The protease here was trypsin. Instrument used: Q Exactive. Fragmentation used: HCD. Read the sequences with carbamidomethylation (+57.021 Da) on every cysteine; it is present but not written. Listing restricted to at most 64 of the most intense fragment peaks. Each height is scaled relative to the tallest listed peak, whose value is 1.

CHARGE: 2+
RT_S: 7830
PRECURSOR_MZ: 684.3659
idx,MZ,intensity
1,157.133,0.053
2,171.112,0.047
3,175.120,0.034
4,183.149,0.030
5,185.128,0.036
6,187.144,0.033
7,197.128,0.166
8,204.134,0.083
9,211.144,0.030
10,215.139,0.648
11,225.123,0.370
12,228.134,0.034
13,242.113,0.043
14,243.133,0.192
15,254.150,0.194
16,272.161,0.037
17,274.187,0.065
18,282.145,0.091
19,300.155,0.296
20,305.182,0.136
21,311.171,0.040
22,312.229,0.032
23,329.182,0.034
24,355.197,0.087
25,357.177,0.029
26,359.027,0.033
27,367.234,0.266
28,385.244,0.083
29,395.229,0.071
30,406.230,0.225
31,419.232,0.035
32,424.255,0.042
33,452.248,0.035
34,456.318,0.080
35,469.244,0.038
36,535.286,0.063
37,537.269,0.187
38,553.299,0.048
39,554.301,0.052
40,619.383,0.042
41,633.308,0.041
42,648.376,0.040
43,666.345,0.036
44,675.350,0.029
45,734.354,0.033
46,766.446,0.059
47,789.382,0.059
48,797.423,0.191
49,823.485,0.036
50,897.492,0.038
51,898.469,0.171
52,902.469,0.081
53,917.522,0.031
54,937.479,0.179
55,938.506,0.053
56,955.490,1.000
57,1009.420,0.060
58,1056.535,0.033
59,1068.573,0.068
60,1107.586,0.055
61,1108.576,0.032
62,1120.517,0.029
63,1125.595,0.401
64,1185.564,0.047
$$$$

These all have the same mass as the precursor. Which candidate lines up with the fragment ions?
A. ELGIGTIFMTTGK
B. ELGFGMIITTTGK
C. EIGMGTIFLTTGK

A
Series b and y, matched ions: 11 for A, 8 for B and 7 for C.

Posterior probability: 0.99
Ion assignments: {"171.112": "LG internal", "204.134": "y2", "215.139": "a2", "225.123": "b2-H2O", "228.134": "GIG internal", "243.133": "b2", "272.161": "a3", "282.145": "b3-H2O", "300.155": "b3", "305.182": "y3", "329.182": "GIGT internal", "385.244": "IGTI internal", "395.229": "b4-H2O", "406.230": "y4", "419.232": "GTIF internal", "452.248": "b5-H2O", "469.244": "y9-H2O²⁺", "537.269": "y5", "553.299": "b6-H2O", "554.301": "y11-H2O²⁺", "797.423": "y7", "898.469": "y8", "937.479": "y9-H2O", "955.490": "y9", "1068.573": "y10", "1107.586": "y11-H2O", "1108.576": "y11-NH3", "1125.595": "y11"}
Likely also present: IAHSPDSDDAFMFYPLVK, charge 3, m/z 685.00; its peaks: b2 185.128, y4 456.318, y5 619.383, y6 766.446, y7 897.492, b10 1009.420